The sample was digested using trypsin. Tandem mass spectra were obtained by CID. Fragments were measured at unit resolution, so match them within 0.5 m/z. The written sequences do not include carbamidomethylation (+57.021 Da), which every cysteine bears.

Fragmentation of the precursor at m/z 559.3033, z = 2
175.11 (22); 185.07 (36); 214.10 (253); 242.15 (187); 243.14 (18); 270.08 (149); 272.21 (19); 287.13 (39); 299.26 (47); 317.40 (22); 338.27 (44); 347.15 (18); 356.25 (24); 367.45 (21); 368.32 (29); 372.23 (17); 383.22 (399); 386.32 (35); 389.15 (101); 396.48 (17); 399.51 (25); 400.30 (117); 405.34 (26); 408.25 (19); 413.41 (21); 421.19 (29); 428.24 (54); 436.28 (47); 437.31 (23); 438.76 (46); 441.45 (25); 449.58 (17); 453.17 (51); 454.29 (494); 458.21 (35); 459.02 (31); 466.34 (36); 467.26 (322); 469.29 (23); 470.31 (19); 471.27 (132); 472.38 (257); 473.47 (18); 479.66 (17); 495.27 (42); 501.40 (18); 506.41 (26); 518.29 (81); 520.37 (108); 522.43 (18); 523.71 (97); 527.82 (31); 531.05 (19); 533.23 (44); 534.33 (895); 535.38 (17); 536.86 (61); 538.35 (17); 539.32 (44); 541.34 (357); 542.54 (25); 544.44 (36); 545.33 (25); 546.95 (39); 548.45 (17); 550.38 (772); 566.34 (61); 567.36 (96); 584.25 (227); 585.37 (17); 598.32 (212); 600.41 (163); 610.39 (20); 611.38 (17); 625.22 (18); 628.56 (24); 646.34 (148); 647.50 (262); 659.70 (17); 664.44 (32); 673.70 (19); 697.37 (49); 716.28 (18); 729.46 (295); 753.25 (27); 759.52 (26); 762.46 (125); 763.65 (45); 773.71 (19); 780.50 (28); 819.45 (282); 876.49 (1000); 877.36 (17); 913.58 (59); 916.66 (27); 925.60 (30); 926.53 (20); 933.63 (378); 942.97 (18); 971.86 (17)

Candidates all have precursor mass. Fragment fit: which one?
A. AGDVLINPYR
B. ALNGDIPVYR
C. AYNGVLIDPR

Option B, ALNGDIPVYR.

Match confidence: 99%
Ion assignments:
175.11: y1
185.07: b2
299.26: b3
356.25: b4
437.31: y3
453.17: b5-H2O
467.26: y8++
471.27: b5
523.71: y9++
534.33: y4
535.38: y4 13C
550.38: parent-H2O++
566.34: b6-H2O
567.36: b6-NH3
584.25: b6
585.37: b6 13C
647.50: y5
664.44: b7-NH3
762.46: y6
763.65: y6 13C
780.50: b8
819.45: y7
925.60: b9-H2O
933.63: y8